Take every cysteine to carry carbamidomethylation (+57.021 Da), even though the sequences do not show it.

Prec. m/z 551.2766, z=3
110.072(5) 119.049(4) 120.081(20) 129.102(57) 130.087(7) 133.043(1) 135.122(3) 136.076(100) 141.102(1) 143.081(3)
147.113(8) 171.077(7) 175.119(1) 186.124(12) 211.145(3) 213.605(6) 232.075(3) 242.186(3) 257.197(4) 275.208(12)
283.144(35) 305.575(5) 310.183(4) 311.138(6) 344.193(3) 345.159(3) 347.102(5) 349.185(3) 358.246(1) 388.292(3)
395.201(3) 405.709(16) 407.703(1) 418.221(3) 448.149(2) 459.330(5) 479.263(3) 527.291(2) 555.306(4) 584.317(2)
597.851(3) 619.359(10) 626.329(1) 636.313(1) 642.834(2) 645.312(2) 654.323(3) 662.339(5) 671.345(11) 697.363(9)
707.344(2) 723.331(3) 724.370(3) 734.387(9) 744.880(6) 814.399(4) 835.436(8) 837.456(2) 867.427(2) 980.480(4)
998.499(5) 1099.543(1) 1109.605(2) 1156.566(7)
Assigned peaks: 120.081 [imm(F)], 129.102 [y1-H2O], 130.087 [y1-NH3], 133.043 [imm(C(cam))], 136.076 [imm(Y)], 147.113 [y1], 186.124 [int. GK], 232.075 [int. CA], 242.186 [int. IK], 257.197 [y2-H2O], 275.208 [y2], 283.144 [a2], 310.183 [y5 2+], 311.138 [b2], 344.193 [int. GKGT], 345.159 [int. CAI], 347.102 [int. DCA], 388.292 [y3], 418.221 [y7 2+], 448.149 [int. TDCA], 459.330 [y4], 619.359 [y5], 626.329 [a6], 636.313 [b6-H2O], 642.834 [y11 2+], 654.323 [b6], 662.339 [y12-H2O 2+], 671.345 [y12 2+], 734.387 [y6], 744.880 [y13 2+], 835.436 [y7], 980.480 [y8-H2O], 998.499 [y8], 1099.543 [y9], 1156.566 [y10]
Candidates:
* YFGKGTYTDCAIKK: 0.99
PTMs: only the fixed ones
Monoisotopic mass: 1650.8076 Da
Error: +0.2 ppm
Bonds covered: 13 of 13
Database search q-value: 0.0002
Stretches of unproven order: none

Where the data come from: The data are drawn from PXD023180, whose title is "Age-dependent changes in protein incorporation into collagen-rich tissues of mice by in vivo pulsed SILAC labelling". Sample: Mus musculus. Sample conditions: treatment: pulsed SILAC heavy lysine diet. Protein cleavage by trypsin. Fragmentation was done with HCD.